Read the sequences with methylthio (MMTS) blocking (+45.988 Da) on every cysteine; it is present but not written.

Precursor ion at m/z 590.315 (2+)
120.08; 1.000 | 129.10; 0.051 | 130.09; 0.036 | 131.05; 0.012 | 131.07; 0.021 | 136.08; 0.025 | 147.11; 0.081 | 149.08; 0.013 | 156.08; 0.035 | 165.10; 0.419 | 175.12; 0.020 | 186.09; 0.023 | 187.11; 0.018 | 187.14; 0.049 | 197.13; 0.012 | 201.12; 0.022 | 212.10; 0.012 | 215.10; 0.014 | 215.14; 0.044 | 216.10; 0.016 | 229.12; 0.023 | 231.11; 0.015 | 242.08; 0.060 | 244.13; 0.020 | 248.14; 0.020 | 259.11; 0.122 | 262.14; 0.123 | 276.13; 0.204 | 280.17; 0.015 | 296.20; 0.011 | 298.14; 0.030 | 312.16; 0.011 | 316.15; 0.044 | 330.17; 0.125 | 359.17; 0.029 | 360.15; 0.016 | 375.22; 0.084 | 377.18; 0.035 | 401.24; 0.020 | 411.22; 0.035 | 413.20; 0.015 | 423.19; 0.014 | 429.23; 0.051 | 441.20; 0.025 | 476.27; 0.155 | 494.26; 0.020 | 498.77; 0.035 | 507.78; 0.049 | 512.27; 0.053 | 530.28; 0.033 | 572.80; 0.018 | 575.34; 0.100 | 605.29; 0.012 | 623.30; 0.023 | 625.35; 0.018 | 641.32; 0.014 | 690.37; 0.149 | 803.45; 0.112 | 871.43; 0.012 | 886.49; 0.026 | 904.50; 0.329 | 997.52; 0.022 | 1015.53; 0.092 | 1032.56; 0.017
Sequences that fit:
1. FQTLDVTLDK (confidence 99%)
Elemental formula: C53H86N12O18
Explained intensity: 76%
Cleavages seen: 9 of 9
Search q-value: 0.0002
Organism: Marchantia polymorpha
Residues the ladder does not order: none
Peak identities: immonium F at 120.08 | y8 at 904.50 | b2 at 276.13 | y4 at 476.27 | y6 at 690.37 | int. TLD at 330.17 | y2 at 262.14 | b2-NH3 at 259.11 | y7 at 803.45 | y5 at 575.34 | y9-NH3 at 1015.53 | y3 at 375.22 | y1 at 147.11 | y1-H2O at 129.10 | int. TLDV at 429.23 | int. TL-CO at 187.14 | y9-H2O 2+ at 507.78 | int. DVT at 316.15 | int. TL at 215.14 | y1-NH3 at 130.09 | b3 at 377.18 | int. DVT-H2O at 298.14 | b3-H2O at 359.17 | y8-H2O at 886.49 | int. LD at 229.12 | int. VT at 201.12 | a2 at 248.14 | y2-H2O at 244.13 | int. DV-CO at 187.11 | y9 at 1032.56 | b3-NH3 at 360.15 | int. DV at 215.10 | int. TL-H2O at 197.13 | b5 at 605.29 | int. TLD-H2O at 312.16

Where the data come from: The origin of the sample is Marchantia polymorpha. The enzyme used for digestion was trypsin. Run on Orbitrap Exploris 480, fragmented with HCD.